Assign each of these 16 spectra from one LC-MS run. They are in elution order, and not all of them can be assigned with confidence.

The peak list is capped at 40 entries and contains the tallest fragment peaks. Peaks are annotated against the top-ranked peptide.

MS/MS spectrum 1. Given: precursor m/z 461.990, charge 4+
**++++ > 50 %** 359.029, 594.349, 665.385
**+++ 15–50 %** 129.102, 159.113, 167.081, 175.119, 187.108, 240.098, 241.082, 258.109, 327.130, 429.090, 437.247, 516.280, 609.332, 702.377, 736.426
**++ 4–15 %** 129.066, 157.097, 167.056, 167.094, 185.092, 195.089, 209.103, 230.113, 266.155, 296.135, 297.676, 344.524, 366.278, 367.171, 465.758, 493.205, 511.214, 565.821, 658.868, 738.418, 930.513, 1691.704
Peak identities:
157.097 internal-SP-CO
159.113 internal-SV-CO
167.081 internal-SP-H2O
167.094 internal-GH-CO
175.119 y1
185.092 internal-SP
187.108 internal-SV
195.089 internal-GH
209.103 internal-HA
230.113 a2
240.098 b2-H2O
241.082 b2-NH3
258.109 b2
296.135 internal-TGH
297.676 y5^2
327.130 b3-H2O
344.524 y10^3
437.247 y8^2
465.758 y9^2
511.214 b5-H2O
516.280 y10^2
565.821 y11^2
594.349 y5
609.332 y12^2
658.868 y13^2
665.385 y6
702.377 y14^2
736.426 y7
930.513 y9
Suggested sequence: QESPSVSVTGHAAPGHKR, 99%
Modifications: none; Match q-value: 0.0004; Stretches of unproven order: Q1-E2, S3-P4, P14-K17

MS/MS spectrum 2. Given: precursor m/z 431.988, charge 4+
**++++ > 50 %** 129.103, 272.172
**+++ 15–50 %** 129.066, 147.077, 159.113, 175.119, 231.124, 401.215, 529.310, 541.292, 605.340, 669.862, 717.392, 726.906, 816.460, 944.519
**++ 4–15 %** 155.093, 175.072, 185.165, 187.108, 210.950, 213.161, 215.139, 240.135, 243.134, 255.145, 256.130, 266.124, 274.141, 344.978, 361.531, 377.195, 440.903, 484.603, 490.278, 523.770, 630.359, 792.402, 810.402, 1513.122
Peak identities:
147.077 a2
159.113 internal-SV-CO
175.072 b2
175.119 y1
185.165 internal-VL-CO
187.108 internal-SV
213.161 internal-VL
215.139 internal-LE-CO
243.134 internal-LE
255.145 y2-NH3
256.130 b3-H2O
266.124 internal-HQ
272.172 y2
274.141 b3
401.215 y3
484.603 y12^3
529.310 y4
541.292 y9^2
605.340 y10^2
630.359 y5
669.862 y11^2
717.392 y6
816.460 y7
944.519 y8
Suggested sequence: SSVLEKHQVSTKEPR, 99%
Modifications: none; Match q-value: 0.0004; Stretches of unproven order: none

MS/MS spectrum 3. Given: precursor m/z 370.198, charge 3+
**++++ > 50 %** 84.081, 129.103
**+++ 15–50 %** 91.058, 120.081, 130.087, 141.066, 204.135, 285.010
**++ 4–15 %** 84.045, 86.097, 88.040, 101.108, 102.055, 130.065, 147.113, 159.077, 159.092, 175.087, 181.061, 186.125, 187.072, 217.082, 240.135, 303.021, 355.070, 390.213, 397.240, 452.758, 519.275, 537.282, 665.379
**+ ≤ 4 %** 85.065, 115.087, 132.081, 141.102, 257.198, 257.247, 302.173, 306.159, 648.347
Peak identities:
84.045 immonium E-H2O
84.081 immonium K-NH3
88.040 immonium D
101.108 immonium K
102.055 immonium E
120.081 immonium F
129.103 y1-H2O
130.087 y1-NH3
147.113 y1
159.077 a2
159.092 immonium W
186.125 y2-H2O
187.072 b2
204.135 y2
390.213 y3
397.240 y6^2
452.758 y7-H2O^2
519.275 y8^2
537.282 y4
648.347 y5-NH3
665.379 y5
Suggested sequence: ADEKKFWGK, 99%
Modifications: none; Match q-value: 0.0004; Stretches of unproven order: none

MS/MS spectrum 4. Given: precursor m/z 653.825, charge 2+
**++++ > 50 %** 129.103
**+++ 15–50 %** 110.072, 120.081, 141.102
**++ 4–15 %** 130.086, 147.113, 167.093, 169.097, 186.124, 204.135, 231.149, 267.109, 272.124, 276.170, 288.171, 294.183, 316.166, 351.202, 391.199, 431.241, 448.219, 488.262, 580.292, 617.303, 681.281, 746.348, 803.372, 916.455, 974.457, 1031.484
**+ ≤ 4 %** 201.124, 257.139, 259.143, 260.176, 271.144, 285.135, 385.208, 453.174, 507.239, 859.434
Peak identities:
391.199 y3
803.372 b7
916.455 b8
Suggested sequence: KATVC[+57.0215]QDLESR, 60% / QGFGNIATNAEGK, 15%

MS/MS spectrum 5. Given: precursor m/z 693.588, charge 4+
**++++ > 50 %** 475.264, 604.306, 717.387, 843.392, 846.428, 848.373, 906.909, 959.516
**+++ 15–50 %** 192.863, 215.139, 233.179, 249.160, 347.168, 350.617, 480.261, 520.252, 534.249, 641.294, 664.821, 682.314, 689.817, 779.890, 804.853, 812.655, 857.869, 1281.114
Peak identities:
347.168 y3
475.264 y4
480.261 y8^2
534.249 b10^2
604.306 y5
717.387 y6
779.890 y15-NH3^2
804.853 b16-H2O^2
843.392 b8
846.428 y7
848.373 b17-H2O^2
906.909 b18^2
959.516 y8
Suggested sequence: DKRAEAGDSHEQASGSSVLELEKGDR, 90%
Modifications: none; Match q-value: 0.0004; Stretches of unproven order: D1-D8, S9-H10, E11-V18, G24-R26

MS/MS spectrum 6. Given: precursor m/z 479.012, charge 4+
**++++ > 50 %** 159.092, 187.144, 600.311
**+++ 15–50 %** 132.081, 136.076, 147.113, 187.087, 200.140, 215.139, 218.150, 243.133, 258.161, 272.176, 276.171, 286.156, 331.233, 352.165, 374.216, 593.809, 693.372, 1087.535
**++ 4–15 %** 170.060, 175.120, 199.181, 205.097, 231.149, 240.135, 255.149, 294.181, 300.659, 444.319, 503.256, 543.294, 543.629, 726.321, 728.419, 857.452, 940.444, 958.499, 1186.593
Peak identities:
159.092 immonium W
175.120 y1
258.161 a2
286.156 b2
300.659 y5^2
374.216 y3
503.256 y4
543.294 y14^3
543.629 y14^3 13C
593.809 y10^2
600.311 y5
693.372 y12^2
857.452 y7
958.499 y8
1087.535 y9
Suggested sequence: VWLEAKVETEKPEQAR, 99%
Modifications: none; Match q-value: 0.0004; Stretches of unproven order: V1-W2, L3-E4, A5-K6, E10-K11, Q14-A15

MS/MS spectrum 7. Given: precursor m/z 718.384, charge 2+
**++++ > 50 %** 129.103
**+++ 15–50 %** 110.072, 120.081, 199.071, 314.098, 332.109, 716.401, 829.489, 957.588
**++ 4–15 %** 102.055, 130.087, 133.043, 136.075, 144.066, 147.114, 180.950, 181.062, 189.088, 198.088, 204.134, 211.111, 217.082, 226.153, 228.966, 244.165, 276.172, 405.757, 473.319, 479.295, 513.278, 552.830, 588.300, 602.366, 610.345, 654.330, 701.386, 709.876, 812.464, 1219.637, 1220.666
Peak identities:
102.055 immonium E
120.081 immonium F
129.103 y1-H2O
130.087 y1-NH3
147.114 y1
189.088 a2
199.071 b2-H2O
204.134 y2
217.082 b2
276.172 internal-FK
314.098 b3-H2O
332.109 b3
473.319 y4
479.295 y8^2
513.278 internal-NELR
552.830 y9^2
602.366 y5
610.345 y10^2
716.401 y6
812.464 y7-NH3
829.489 y7
957.588 y8
Suggested sequence: DTDFKLNELRGK, 99%
Modifications: none; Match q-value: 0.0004; Stretches of unproven order: D1-T2, L9-R10

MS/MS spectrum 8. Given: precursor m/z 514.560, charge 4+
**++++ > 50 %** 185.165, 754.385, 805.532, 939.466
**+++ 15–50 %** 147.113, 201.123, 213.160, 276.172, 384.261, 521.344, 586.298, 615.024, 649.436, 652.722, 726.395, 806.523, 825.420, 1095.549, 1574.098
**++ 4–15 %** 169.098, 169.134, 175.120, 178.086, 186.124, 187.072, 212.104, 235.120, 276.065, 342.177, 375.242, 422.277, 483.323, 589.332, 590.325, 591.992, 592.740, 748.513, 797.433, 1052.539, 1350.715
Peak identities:
147.113 y1
169.098 internal-PA
185.165 a2
187.072 internal-DA
213.160 b2
276.172 internal-FK
342.177 internal-ANVG
375.242 internal-KVF
384.261 internal-VGVK
422.277 y3
521.344 y4
615.024 y18^3
649.436 y5
652.722 y19^3
748.513 y6
805.532 y7
Suggested sequence: VLDAVRGSPAANVGVKVFKK, 90%
Modifications: none; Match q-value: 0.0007; Stretches of unproven order: D3-V13, F18-K19

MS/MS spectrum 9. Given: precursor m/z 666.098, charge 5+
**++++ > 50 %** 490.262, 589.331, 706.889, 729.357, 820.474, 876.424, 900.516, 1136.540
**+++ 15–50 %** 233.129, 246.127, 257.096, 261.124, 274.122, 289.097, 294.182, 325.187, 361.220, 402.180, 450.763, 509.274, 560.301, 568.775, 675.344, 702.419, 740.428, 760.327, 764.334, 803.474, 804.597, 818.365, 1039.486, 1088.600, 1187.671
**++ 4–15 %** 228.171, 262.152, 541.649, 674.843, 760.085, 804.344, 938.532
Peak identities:
246.127 a2
274.122 b2
289.097 internal-C[+57.0215]AG
294.182 y2
402.180 b3
509.274 y5
568.775 y10^2
729.357 y7
876.424 y8
1039.486 y9
1136.540 y10
Suggested sequence: LC[+57.0215]QLC[+57.0215]AGKGTDKC[+57.0215]AC[+57.0215]SNHEPYFGYSGAFK, 90%
Modifications: carbamidomethylation on C2, carbamidomethylation on C5, carbamidomethylation on C13 and carbamidomethylation on C15; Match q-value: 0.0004; Stretches of unproven order: L1-C2, L4-E19, G23-Y24, S25-A27, F28-K29

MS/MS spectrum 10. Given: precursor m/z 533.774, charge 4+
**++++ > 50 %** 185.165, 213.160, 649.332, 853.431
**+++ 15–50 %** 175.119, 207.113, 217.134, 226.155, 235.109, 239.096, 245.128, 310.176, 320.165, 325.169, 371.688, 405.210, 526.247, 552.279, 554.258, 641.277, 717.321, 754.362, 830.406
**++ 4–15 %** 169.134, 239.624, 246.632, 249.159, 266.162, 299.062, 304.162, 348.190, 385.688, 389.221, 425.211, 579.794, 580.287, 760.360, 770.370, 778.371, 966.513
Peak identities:
175.119 y1
266.162 b2
304.162 y2
325.169 y5^2
385.688 b6^2
389.221 internal-PKY
405.210 y3
425.211 b7-H2O^2
526.247 b4
552.279 y4
579.794 b9^2
649.332 y5
760.360 y6-H2O
770.370 b6
778.371 y6
Suggested sequence: HKEMPFPKYPVEPFTER, 99%
Modifications: none; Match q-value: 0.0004; Stretches of unproven order: H1-K2, E3-M4, P5-F6, P7-Y9, P10-V11
Probable second peptide in the scan: VLVLDTDYK/2 at m/z 533.30, with b2 213.160, y2 310.176, y5 641.277, y6 754.362, y7 853.431, y8 966.513

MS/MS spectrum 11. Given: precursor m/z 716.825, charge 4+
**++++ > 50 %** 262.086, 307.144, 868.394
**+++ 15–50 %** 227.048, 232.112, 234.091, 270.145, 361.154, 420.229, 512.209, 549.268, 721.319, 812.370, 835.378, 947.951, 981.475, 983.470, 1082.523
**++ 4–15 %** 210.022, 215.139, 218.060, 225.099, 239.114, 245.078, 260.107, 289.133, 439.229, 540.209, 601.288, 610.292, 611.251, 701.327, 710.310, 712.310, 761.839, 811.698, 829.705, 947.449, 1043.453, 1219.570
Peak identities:
215.139 internal-TL
218.060 internal-GC[+57.0215]
225.099 internal-SH
232.112 internal-C[+57.0215]V-CO
234.091 a2
239.114 internal-HT
245.078 internal-DE
260.107 internal-C[+57.0215]V
262.086 b2
289.133 y2-H2O
307.144 y2
361.154 b3
420.229 y3
439.229 internal-SLHT
549.268 y4
601.288 y10-H2O^2
610.292 y10^2
701.327 y18^3
712.310 parent-H2O^4
721.319 y6
811.698 y21^3
835.378 y22^3
868.394 y7
947.449 y16^2
947.951 y16^2 13C
981.475 y8
1082.523 y9
1219.570 y10
Suggested sequence: TC[+57.0215]VADESHAGC[+57.0215]EKSLHTLFGDELC[+57.0215]K, 99%
Modifications: carbamidomethylation on C2, carbamidomethylation on C11 and carbamidomethylation on C24; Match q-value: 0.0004; Stretches of unproven order: T1-C2, D5-S7, H8-A9, G10-L15, G20-D21, C24-K25

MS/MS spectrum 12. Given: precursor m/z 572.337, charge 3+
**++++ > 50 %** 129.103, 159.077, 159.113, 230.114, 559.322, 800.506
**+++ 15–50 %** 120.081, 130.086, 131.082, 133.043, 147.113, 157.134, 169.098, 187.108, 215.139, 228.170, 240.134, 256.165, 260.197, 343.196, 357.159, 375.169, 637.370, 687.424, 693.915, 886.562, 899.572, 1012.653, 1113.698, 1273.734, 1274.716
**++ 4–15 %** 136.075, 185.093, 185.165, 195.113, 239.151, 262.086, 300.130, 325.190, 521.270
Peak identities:
129.103 y1-H2O
130.086 y1-NH3
131.082 internal-SA-CO
133.043 immonium C(cam)
147.113 y1
159.077 internal-SA
159.113 a2
169.098 b2-H2O
187.108 b2
215.139 internal-TL
230.114 internal-SAA
240.134 b3-H2O
256.165 internal-AAL
260.197 y2
262.086 internal-C[+57.0215]T
300.130 internal-GNQ
357.159 internal-LC[+57.0215]T-H2O
375.169 internal-LC[+57.0215]T
559.322 y5
637.370 y11^2
687.424 y6
693.915 y12^2
800.506 y7
899.572 y8
1012.653 y9
1113.698 y10
1273.734 y11
Suggested sequence: VSAALC[+57.0215]TLVLKGNQLK, 99%
Modifications: carbamidomethylation on C6; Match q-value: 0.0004; Stretches of unproven order: V1-S2, G12-Q14

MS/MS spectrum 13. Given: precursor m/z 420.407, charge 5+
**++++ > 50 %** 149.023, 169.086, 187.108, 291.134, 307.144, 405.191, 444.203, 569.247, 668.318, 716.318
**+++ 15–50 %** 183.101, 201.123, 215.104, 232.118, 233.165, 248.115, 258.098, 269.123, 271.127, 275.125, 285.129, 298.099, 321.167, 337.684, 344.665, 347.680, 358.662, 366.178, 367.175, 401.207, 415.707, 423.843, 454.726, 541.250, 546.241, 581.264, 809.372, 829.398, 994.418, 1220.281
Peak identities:
232.118 y5^3
269.123 internal-PGN
291.134 y4^2
307.144 y2
347.680 y5^2
366.178 internal-DLH
405.191 y6^2
444.203 y3
454.726 y7^2
569.247 internal-PGNYH
581.264 y4
668.318 b6
716.318 internal-PGNYHF
809.372 y6
Suggested sequence: VPGNYHFLFDVDLHHC[+57.0215]K, 90%
Modifications: carbamidomethylation on C16; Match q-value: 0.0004; Stretches of unproven order: V1-H6, F7-D10, C16-K17

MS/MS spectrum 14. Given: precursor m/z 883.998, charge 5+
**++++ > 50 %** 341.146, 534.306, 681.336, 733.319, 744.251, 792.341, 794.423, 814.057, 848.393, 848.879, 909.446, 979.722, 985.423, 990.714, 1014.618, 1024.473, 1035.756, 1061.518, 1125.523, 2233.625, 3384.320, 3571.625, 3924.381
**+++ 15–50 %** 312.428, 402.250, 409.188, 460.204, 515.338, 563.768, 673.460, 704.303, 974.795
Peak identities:
460.204 b3
534.306 y4
681.336 y5
792.341 y13^2
794.423 y6
848.393 b14^2
848.879 y14^2
909.446 y7
985.423 b16^2
1024.473 y8
1125.523 y9
Suggested sequence: IWC[+57.0215]KDDQNPHSSNIC[+57.0215]NISC[+57.0215]DKFLDDDLTDDIM[+15.9949]C[+57.0215]VKK, 90%
Modifications: carbamidomethylation on C3, carbamidomethylation on C15, carbamidomethylation on C19, oxidation on M32 and carbamidomethylation on C33; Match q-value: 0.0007; Stretches of unproven order: I1-C3, K4-I14, C15-N16, I17-F22, D24-L27, C33-K36

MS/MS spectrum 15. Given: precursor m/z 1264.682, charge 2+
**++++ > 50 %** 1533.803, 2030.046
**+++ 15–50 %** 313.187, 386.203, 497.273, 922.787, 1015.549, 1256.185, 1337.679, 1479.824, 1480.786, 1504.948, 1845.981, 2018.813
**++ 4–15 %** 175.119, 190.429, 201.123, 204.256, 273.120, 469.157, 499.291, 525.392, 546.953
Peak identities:
175.119 y1
201.123 b2
273.120 internal-SGQ
313.187 internal-PSK
386.203 b4
497.273 internal-PSPSK
499.291 b5
1015.549 y18^2
1337.679 y11
1533.803 y13
1845.981 y16
2030.046 y18
Suggested sequence: LSGQLPSPSKPVPFTEVLYNAQR, 90%
Modifications: none; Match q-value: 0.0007; Stretches of unproven order: L1-S2, G3-Q4, P6-S7, P8-K10, P11-V12, P13-Q22

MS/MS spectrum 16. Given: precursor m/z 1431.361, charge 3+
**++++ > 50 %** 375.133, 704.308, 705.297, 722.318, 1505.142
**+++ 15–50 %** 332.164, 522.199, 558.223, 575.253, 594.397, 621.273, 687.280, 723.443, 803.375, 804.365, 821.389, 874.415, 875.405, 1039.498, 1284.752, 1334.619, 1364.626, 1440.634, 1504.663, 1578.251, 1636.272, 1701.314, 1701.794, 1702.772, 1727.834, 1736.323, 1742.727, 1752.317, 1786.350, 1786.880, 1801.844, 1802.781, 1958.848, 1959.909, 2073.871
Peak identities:
332.164 b3
375.133 internal-MEN
522.199 internal-MENF
558.223 b5-NH3
575.253 b5
704.308 b6-H2O
705.297 b6-NH3
722.318 b6
803.375 b7-H2O
804.365 b7-NH3
821.389 b7
874.415 b8-H2O
875.405 b8-NH3
1039.498 b9
1284.752 y13
1504.663 b26^2
1727.834 y32-NH3^2
1736.323 y32^2
1958.848 b17
2073.871 b18
Suggested sequence: TVMENFVAFVDKC[+57.0215]C[+57.0215]AADDKEAC[+57.0215]FAVEGPKLVVSTQTALA, 60%

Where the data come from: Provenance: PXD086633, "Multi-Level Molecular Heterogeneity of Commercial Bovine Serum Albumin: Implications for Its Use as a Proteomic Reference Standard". Sample: Bos taurus. The study characterises molecular heterogeneity of commercial bovine serum albumin preparations used as proteomic reference standards, including co-purified plasma and milk proteins, genetic variants, non-enzymatic modifications and non-specific proteolysis. Preparations from several commercial suppliers were digested and analysed by nanoflow LC-MS/MS, one run per supplier. Experimental condition: material: commercial serum albumin preparation; commercial source: Amersham/GE Healthcare; extract: reduced, carbamidomethylated, trypsin digest. The enzyme used for digestion was trypsin. Acquired on Q Exactive with HCD.